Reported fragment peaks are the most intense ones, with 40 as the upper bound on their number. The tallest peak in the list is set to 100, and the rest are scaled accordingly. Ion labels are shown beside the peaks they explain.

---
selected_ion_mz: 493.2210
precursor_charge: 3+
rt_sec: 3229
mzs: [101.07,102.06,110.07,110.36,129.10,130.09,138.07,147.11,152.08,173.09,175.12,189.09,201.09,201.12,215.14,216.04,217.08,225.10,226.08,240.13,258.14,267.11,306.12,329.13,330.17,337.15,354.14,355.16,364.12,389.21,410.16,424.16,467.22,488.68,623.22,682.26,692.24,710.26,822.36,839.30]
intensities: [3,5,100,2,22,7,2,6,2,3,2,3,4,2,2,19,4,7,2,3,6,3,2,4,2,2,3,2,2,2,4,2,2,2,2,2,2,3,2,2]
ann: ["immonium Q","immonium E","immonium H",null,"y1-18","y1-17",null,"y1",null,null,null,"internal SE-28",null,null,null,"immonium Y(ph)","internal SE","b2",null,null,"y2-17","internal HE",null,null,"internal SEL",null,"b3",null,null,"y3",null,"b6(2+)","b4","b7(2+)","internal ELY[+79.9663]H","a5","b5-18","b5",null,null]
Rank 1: HSELY[+79.9663]HELNQK (99%)
PTMs: phosphorylation on Y5
Matched intensity: 83%
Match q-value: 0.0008
Species: Mus musculus
Residues whose order the peaks leave open: H1-S2, N9-Q10

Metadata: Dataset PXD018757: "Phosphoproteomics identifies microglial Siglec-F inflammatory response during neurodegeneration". The sample analysed here came from Mus musculus. Sample conditions: method: TMT labelled, phosphopeptide enrichment, LC-MS/MS; extract: phosphotyrosine enrichment. Digestion protease: trypsin. Fragmentation: HCD.